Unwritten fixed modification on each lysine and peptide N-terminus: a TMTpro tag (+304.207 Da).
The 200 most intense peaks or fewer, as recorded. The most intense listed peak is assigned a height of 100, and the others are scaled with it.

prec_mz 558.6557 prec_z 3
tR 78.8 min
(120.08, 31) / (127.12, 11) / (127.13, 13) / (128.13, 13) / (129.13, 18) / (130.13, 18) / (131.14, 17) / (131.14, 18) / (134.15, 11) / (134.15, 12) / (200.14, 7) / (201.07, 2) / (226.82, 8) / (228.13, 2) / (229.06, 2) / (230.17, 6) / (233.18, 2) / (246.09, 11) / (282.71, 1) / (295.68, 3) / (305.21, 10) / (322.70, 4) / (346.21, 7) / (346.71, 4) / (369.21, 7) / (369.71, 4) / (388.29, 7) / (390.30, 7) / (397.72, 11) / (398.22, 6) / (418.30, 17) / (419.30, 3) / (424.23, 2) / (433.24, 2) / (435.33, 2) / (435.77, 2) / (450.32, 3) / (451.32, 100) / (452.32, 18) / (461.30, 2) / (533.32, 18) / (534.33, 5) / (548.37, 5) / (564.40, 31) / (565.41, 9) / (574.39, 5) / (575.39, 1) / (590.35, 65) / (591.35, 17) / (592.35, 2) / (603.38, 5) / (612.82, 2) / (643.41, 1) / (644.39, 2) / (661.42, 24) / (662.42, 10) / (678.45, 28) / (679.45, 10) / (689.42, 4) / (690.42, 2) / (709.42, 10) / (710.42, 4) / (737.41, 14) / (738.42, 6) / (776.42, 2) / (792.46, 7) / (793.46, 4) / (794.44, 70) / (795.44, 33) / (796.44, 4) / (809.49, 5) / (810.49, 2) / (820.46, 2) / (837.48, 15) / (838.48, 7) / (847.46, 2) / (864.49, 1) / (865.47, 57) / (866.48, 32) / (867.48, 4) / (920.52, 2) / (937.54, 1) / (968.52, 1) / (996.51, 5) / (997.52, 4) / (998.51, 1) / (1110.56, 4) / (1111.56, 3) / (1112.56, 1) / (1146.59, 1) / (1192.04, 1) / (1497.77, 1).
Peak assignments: 451.32 -> y1 +K; 564.40 -> y2 +L; 282.71 -> y2^2+; 678.45 -> y3 +N; 809.49 -> y4 +M; 937.54 -> y6 +GA; 418.30 -> b1 +I; 533.32 -> b2 +D; 590.35 -> b3 +G; 737.41 -> b4 +F; 794.44 -> b5 +G; 865.47 -> b6 +A; 996.51 -> b7 +M; 1110.56 -> b8 +N; 661.42 -> y3-NH3; 792.46 -> y4-NH3; 920.52 -> y6-NH3; 776.42 -> b5-H2O; 847.46 -> b6-H2O; 390.30 -> a1; 709.42 -> a4; 968.52 -> a7; 837.48 -> p^2+; 200.14 -> internal NL-CO; 228.13 -> internal NL; 246.09 -> internal MN; 120.08 -> immonium F; 305.21 -> whole tag; 127.12 -> tag reporter; 127.13 -> tag reporter; 128.13 -> tag reporter; 129.13 -> tag reporter; 130.13 -> tag reporter; 131.14 -> tag reporter; 131.14 -> tag reporter; 134.15 -> tag reporter; 134.15 -> tag reporter; 419.30 -> b1 M+1; 452.32 -> y1 M+1; 534.33 -> b2 M+1; 565.41 -> y2 M+1; 591.35 -> b3 M+1; 592.35 -> b3 M+2; 662.42 -> y3-NH3 M+1; 679.45 -> y3 M+1; 710.42 -> a4 M+1; 738.42 -> b4 M+1; 793.46 -> y4-NH3 M+1; 795.44 -> b5 M+1; 796.44 -> b5 M+2; 810.49 -> y4 M+1; 866.48 -> b6 M+1; 867.48 -> b6 M+2; 997.52 -> b7 M+1; 998.51 -> b7 M+2; 1111.56 -> b8 M+1; 1112.56 -> b8 M+2
Candidates, best first: {"IDGFGAMNLK": "confident"}
Mods: only the fixed ones
Formula: C63[13C]14H126N14[15N]4O20S
Precursor mass error: -0.9 ppm
Intensity explained: 87%
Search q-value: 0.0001
Protein: Alkylphosphonate utilization operon protein (phnA, Q6MJW4)
Taxon: Bdellovibrio bacteriovorus
Order taken from the database: none

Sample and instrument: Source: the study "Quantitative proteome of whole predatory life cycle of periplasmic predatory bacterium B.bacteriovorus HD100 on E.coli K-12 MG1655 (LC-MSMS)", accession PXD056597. Sample origin: Bdellovibrio bacteriovorus HD100. Experimental condition: strain: HD100 and K-12 MG1655; material: cell pellet; genotype: wild type; medium: Ca/HEPES buffer. Proteins were digested with trypsin. Which instrument? Orbitrap Fusion Lumos.